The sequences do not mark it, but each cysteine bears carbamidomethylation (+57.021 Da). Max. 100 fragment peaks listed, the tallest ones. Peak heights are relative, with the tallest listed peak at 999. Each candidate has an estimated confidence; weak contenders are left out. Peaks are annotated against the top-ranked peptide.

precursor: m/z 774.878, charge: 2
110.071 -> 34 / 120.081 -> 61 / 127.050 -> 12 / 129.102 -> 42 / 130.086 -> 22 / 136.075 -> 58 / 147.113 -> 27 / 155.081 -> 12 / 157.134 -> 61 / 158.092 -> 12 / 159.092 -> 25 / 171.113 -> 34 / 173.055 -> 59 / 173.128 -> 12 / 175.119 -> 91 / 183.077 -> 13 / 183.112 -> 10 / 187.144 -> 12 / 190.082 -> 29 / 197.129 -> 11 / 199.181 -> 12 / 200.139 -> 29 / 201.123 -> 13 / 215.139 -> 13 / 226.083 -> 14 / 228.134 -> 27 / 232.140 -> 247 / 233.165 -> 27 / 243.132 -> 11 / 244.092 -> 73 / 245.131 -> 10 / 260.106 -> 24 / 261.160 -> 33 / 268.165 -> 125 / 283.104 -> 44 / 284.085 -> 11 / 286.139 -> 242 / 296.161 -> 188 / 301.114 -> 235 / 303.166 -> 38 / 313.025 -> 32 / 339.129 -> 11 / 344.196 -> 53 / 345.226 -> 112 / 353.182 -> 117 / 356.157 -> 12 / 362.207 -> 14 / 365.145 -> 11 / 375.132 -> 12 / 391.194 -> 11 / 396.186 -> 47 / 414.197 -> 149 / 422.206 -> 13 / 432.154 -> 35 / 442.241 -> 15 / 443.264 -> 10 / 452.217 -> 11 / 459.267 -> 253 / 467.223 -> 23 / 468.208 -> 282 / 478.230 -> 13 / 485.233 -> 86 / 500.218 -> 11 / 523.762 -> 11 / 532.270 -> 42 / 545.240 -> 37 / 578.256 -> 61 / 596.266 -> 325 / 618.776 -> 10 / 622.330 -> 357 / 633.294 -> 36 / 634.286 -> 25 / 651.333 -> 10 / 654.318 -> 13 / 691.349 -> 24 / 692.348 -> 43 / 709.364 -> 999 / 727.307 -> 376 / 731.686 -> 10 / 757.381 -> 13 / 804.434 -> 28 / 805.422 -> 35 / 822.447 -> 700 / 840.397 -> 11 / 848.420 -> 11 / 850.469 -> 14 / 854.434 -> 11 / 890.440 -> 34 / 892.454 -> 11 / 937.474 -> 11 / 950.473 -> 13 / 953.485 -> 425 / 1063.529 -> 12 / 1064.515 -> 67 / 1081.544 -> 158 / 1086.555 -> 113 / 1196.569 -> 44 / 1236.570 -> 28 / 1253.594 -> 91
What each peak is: 175.119 y1, 232.140 y2, 345.226 y3, 459.267 y4, 622.330 y5, 709.364 y6, 822.447 y7, 953.485 y8, 1081.544 y9, 1196.569 y10, 1253.594 y11, 183.077 b2, 296.161 b3, 353.182 b4, 468.208 b5, 596.266 b6, 727.307 b7, 840.397 b8, 158.092 y1-NH3, 442.241 y4-NH3, 691.349 y6-H2O, 804.434 y7-H2O, 805.422 y7-NH3, 1063.529 y9-H2O, 1064.515 y9-NH3, 532.270 y9-H2O++, 1236.570 y11-NH3, 578.256 b6-H2O, 155.081 a2, 268.165 a3, 171.113 internal-IG, 173.055 internal-GD, 173.128 internal-LS-CO, 183.112 internal-LS-H2O, 200.139 internal-NL-CO, 201.123 internal-LS, 228.134 internal-NL, 244.092 internal-DQ, 245.131 internal-ML, 260.106 internal-QM, 286.139 internal-IGD, 301.114 internal-GDQ, 365.145 internal-SYN, 375.132 internal-DQM, 414.197 internal-IGDQ, 432.154 internal-GDQM, 478.230 internal-LSYN, 136.075 imm(Y)
Peptide call: (-17.03)-QAIGDQMLSYNLGR
P(correct): 99%
Formula: C66H105N19O22S | Theoretical neutral mass: 1547.7402 Da | Explained intensity: 83% | Protein match: E3 ubiquitin-protein ligase HECW2 (HECW2, Q9P2P5) | Residues: 292-305 | Order taken from the database: Q1-A2

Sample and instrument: The sample derives from Homo sapiens. The digesting enzyme was trypsin. The peptide ions were fragmented by HCD.